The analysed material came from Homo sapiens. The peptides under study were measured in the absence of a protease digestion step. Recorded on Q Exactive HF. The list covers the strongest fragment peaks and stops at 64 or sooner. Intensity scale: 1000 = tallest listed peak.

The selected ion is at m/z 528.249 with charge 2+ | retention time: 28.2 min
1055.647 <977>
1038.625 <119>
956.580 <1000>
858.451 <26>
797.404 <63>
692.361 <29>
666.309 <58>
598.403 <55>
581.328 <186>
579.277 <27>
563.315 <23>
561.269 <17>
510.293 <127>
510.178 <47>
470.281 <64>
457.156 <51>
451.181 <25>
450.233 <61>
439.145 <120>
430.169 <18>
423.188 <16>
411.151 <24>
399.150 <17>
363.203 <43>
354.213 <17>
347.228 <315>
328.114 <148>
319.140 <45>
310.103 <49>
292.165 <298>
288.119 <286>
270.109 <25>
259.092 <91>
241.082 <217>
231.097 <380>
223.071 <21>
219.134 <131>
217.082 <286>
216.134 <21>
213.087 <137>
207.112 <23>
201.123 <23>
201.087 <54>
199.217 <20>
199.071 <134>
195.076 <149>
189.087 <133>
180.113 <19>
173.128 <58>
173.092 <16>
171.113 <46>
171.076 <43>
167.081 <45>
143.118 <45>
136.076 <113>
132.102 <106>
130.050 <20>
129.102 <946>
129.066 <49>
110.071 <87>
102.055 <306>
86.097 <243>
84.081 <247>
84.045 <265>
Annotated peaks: imm. E-H2O (84.045) | imm. K-NH3 (84.081) | imm. L/I (86.097) | a1 (102.055) | y1 (132.102) | imm. Y (136.076) | y2-H2O (201.123) | y2 (219.134) | a2 (231.097) | b2-H2O (241.082) | b2 (259.092) | SEA-H2O internal (270.109) | SEA internal (288.119) | b3-H2O (328.114) | y3 (347.228) | AYK internal (363.203) | AYKS internal (450.233) | SEAY internal (451.181) | b4-H2O (457.156) | y4 (510.293) | y5-H2O (563.315) | y5 (581.328) | y6-H2O (692.361) | y7 (797.404)
Match: EESEAYKSL
Probability: 99%
Modifications: none; Elemental formula: C45H70N10O19; Calculated monoisotopic mass: 1054.4819 Da; Matched intensity: 40%; Bonds covered: 6 of 8; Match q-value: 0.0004; Taxon: Homo sapiens; Neutral mass: 1054.483 Da